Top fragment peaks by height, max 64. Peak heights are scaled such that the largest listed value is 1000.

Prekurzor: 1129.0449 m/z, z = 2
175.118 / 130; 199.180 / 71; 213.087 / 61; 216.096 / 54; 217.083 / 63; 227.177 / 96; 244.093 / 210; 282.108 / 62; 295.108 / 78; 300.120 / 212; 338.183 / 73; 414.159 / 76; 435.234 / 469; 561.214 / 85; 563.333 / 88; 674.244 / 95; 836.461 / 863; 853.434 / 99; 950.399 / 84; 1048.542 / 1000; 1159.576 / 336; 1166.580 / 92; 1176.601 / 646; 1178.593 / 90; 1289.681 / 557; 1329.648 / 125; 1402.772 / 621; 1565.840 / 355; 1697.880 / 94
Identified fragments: 1048.542 y9; 836.461 y7; 1176.601 y10; 1402.772 y12; 1289.681 y11; 435.234 y3; 1565.840 y13; 1159.576 y10-NH3; 300.120 internal PDS; 244.093 b3; 175.118 y1; 227.177 internal LI; 674.244 b7-H2O; 563.333 y4; 561.214 b6; 950.399 b9-H2O; 295.108 internal MY; 414.159 b5-H2O; 338.183 y2; 199.180 internal LI-CO; 217.083 internal SE; 282.108 internal PDS-H2O; 213.087 internal PD; 216.096 a3
Best hit: GGETSEMYLIQPDSSVKPYR, 99%
Theoretical neutral mass: 2256.0732 Da
Intensity explained: 93%
Bonds covered: 12 of 19
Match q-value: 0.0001
Source protein: Fibrinogen beta chain (FGB, P02675)
Protein positions: 248-267
Species: Homo sapiens
Stretches of unproven order: G1-E3, T4-E6, P12-D13, S14-V16

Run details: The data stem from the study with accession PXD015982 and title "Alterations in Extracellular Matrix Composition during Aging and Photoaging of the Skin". Source species: Homo sapiens. Protease for the digest: trypsin. The mass spectrometer used for acquisition was LTQ Orbitrap Velos.